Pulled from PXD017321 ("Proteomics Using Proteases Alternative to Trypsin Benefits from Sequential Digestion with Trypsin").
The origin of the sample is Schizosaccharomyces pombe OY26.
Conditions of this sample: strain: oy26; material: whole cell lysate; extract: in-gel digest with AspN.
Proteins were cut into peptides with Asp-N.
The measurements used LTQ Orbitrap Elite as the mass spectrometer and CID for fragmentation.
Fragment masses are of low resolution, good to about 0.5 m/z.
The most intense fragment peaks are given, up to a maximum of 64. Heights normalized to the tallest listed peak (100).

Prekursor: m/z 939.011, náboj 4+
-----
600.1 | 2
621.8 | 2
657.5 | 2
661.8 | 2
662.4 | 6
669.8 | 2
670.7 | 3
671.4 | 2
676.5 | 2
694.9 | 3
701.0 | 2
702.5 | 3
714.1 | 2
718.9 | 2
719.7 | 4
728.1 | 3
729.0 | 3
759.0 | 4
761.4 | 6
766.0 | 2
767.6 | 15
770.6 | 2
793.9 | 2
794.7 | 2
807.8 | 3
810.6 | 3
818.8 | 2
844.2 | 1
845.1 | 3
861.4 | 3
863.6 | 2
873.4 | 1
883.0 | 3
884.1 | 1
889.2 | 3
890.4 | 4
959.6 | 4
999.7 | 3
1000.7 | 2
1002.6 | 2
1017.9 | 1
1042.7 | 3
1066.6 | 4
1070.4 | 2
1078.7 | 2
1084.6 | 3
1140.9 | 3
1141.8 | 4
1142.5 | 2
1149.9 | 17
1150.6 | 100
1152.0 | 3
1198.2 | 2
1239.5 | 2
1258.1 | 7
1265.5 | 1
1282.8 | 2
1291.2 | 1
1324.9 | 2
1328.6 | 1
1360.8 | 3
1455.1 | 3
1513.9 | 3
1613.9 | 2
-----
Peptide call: DILGEEIGSKVVTIPAEDGSGVGAALVSALEAKGKALTS (90%)
Share of listed intensity explained: 16%
Cleavages seen: 3 of 38
Protein: Hexokinase-1 (hxk1, Q09756)
Precursor neutral mass: 3752.015 Da
Assignments: y25^2 1149.9, b10 1042.7, b11 1141.8, b14^2 728.1, y10-H2O 999.7, y25^3 or b15-H2O^2 767.6, y10-H2O+i 1000.7